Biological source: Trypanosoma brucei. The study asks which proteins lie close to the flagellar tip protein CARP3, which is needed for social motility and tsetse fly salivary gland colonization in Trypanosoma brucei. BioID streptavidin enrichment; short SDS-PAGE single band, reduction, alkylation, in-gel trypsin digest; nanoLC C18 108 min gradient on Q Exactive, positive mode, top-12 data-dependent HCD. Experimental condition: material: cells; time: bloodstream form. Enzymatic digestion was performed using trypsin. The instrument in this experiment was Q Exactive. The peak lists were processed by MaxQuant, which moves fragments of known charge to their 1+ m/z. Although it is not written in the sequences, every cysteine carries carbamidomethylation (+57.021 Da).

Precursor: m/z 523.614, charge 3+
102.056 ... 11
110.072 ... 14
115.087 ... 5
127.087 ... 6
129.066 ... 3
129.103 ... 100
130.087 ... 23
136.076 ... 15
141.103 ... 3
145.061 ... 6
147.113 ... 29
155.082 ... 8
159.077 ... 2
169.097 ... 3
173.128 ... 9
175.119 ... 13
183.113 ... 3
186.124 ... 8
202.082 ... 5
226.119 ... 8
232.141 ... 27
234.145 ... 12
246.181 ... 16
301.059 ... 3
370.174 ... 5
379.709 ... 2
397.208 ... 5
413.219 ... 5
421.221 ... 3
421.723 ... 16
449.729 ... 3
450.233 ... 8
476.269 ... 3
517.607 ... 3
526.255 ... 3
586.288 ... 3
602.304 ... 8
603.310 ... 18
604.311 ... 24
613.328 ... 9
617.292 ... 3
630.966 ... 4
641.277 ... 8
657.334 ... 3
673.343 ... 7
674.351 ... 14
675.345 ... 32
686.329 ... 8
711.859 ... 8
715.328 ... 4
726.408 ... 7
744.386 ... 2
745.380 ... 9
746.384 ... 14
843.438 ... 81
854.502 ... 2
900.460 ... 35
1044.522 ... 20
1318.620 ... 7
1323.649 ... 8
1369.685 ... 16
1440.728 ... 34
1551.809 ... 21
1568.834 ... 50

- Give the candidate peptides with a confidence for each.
  1) KAGEEAEKLHTEVK: 99%

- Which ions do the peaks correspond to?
  147.113 y1; 246.181 y2; 476.269 y4; 613.328 y5; 726.408 y6; 854.502 y7; 1369.685 y12; 1440.728 y13; 586.288 b6; 715.328 b7; 1323.649 b12; 711.859 b13++; 129.103 y1-H2O; 130.087 y1-NH3; 183.113 b2-NH3; 517.607 p-H2O+++; 102.056 immonium E; 110.072 immonium H

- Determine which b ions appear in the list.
  b6, b7, b12 and b13.

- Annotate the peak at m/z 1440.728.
  Ion y13 is the peak at m/z 1440.728: the last 13 residues (AGEEAEKLHTEVK), charge 1+.

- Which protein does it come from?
  65 kDa invariant surface glycoprotein (10C8.435, Q587F5), residues 126 to 139 (not unique: other genes encoding it, 4).

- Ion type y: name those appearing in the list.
  y1, y2, y4, y5, y6, y7, y12 and y13.